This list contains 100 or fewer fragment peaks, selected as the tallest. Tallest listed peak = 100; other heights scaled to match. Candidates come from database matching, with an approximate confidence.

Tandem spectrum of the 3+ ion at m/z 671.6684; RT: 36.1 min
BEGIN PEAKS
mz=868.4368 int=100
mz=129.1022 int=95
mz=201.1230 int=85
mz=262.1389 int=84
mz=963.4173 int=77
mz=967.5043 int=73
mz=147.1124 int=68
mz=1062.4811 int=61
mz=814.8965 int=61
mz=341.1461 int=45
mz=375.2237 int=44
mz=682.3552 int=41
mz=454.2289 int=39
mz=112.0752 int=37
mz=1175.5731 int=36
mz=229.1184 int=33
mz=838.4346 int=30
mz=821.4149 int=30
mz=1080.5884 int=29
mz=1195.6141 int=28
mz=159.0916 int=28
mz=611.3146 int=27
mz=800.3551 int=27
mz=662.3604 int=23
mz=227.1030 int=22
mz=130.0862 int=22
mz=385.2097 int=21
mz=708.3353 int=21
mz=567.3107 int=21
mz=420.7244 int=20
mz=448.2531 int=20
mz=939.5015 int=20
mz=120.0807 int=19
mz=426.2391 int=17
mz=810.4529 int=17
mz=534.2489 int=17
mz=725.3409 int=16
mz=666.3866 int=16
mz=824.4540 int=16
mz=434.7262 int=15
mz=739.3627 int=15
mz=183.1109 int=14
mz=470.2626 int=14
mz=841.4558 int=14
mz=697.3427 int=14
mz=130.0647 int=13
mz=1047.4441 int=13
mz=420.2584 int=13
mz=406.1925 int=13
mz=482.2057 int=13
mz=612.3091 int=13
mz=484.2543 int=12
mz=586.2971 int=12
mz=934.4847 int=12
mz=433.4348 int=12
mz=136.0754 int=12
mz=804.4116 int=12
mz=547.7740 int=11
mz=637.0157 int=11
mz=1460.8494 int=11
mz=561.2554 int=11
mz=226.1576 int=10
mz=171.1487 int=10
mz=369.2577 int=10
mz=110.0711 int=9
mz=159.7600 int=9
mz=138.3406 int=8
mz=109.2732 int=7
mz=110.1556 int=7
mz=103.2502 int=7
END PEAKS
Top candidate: DIK[Formyl]PENLLVYEHQDGSK
Assignment confidence: fairly confident
PTMs: formylation on K3
Theoretical neutral mass: 2011.9851 Da
Precursor error: -0.9 ppm
Share of listed intensity explained: 51%
Cleavages seen: 11 of 16
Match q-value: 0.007
Taxon: Homo sapiens
Observed mass: 2011.983 Da
Assignments: 129.10 is y1-H2O, 201.12 is a2, 963.42 is y8, 147.11 is y1, 1062.48 is y9, 814.90 is y14 2+, 341.15 is internal PEN, 454.23 is internal PENL, 1175.57 is y10, 229.12 is b2, 838.43 is b7, 821.41 is b7-NH3, 1195.61 is b10-H2O, 611.31 is b5, 800.36 is y7, 130.09 is y1-NH3, 385.21 is b3, 567.31 is internal PENLL, 534.25 is y5, 725.34 is b6, 666.39 is internal PENLLV, 470.26 is internal ENLL, 406.19 is y4, 482.21 is y8 2+, 934.48 is b8-NH3, 136.08 is imm Y, 804.41 is b13 2+, 110.07 is imm H

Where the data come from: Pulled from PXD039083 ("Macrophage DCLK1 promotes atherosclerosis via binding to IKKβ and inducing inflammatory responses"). Sample origin: Homo sapiens. Sample conditions: strain: HEK293T; material: cell lysate immunoprecipitate; genotype: Flag-DCLK1 overexpression; extract: co-immunoprecipitation. The proteins underwent trypsin digestion. Measured on Q Exactive Plus (HCD).